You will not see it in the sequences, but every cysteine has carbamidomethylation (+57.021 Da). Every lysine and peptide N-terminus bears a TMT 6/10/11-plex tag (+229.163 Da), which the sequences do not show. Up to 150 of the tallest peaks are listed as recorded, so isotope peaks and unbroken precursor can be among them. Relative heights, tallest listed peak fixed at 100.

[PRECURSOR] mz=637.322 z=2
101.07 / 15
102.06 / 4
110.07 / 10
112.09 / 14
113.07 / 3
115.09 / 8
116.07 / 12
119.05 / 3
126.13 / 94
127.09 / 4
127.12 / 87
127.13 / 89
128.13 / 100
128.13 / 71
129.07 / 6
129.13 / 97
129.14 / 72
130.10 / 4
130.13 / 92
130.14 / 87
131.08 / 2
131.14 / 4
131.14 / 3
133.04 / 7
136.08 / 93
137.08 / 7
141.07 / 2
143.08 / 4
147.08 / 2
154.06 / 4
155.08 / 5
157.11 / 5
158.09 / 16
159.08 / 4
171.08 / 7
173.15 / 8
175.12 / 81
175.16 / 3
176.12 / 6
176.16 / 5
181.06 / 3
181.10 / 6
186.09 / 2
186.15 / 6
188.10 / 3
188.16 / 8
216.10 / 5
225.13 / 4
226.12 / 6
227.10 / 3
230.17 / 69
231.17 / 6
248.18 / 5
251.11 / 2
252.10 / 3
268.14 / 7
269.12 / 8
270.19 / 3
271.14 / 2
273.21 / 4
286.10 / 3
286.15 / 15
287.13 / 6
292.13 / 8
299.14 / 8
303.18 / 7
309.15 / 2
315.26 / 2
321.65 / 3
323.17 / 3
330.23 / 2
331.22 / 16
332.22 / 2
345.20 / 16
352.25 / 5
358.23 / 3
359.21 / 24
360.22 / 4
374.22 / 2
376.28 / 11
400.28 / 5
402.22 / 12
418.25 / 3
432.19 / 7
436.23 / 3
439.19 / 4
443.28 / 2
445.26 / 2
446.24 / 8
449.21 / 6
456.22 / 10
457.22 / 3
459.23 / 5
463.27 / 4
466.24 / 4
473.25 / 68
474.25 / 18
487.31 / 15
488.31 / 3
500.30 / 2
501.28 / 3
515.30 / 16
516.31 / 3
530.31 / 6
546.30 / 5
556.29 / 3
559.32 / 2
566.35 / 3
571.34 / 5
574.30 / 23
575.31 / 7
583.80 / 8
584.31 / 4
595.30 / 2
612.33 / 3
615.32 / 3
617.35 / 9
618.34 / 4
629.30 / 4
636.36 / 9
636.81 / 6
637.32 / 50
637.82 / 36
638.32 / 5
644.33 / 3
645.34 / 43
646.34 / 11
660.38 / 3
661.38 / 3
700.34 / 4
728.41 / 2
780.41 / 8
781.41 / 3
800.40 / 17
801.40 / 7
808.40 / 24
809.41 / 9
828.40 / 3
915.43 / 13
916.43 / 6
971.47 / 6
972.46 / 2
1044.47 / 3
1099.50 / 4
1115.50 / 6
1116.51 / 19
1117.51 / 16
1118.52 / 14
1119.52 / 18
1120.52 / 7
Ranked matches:
1. ESQAYYQR, probability 0.99
Elemental formula: C53[13C]4H85N14[15N]O18
Backbone bonds with an ion: 7 of 7
Source protein: Major prion protein (PRNP, P04156)
Species: Homo sapiens
Order taken from the database: none
Assignments: 175.12 [y1], 303.18 [y2], 466.24 [y3], 629.30 [y4], 700.34 [y5], 828.40 [y6], 915.43 [y7], 359.21 [b1], 446.24 [b2], 574.30 [b3], 645.34 [b4], 808.40 [b5], 971.47 [b6], 157.11 [y1-H2O], 158.09 [y1-NH3], 286.15 [y2-NH3], 449.21 [y3-NH3], 556.29 [b3-H2O], 331.22 [a1], 418.25 [a2], 546.30 [a3], 617.35 [a4], 780.41 [a5], 637.32 [prec^2], 269.12 [internal-SQA-H2O], 287.13 [internal-SQA], 101.07 [immonium Q], 102.06 [immonium E], 112.09 [immonium R-NH3], 136.08 [immonium Y], 230.17 [whole tag], 126.13 [reporter ion], 127.12 [reporter ion], 127.13 [reporter ion], 128.13 [reporter ion], 128.13 [reporter ion], 129.13 [reporter ion], 129.14 [reporter ion], 130.13 [reporter ion], 130.14 [reporter ion], 131.14 [reporter ion], 131.14 [reporter ion], 137.08 [immonium Y isotope], 176.12 [y1 isotope], 231.17 [whole tag isotope], 332.22 [a1 isotope], 360.22 [b1 isotope], 575.31 [b3 isotope], 637.82 [prec^2 isotope], 638.32 [prec^2 2nd isotope], 646.34 [b4 isotope], 781.41 [a5 isotope], 809.41 [b5 isotope], 916.43 [y7 isotope]

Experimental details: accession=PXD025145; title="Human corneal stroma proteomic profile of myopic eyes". Species sampled: Homo sapiens. Experimental condition: run type: fraction series; material: corneal stroma tissue (surgical lenticule); clinical group: myopia; tmt channels: low myopia (3 pools) and high myopia (3 pools); fraction: fraction 2. Proteolytic enzyme: trypsin. The instrument was Q Exactive, and the fragmentation method was HCD.